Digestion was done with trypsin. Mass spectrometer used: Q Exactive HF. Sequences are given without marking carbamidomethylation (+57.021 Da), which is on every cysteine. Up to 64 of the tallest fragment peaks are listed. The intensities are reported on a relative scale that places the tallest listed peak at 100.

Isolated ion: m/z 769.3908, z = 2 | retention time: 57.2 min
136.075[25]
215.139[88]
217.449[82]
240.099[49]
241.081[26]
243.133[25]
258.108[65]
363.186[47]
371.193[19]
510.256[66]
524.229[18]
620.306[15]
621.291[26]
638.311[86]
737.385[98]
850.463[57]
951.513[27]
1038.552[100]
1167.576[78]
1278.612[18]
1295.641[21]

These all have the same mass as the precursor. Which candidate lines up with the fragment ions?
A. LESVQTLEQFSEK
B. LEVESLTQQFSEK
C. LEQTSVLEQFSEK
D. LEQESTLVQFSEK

(D)

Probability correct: 99%
Annotated peaks: {"1038.552": "y9", "737.385": "y6", "215.139": "a2", "638.311": "y5", "1167.576": "y10", "510.256": "y4", "258.108": "internal EQ", "850.463": "y7", "240.099": "internal EQ-H2O", "363.186": "y3", "951.513": "y8", "621.291": "y5-NH3", "243.133": "b2", "1295.641": "y11", "371.193": "b3", "1278.612": "y11-NH3", "620.306": "y5-H2O"}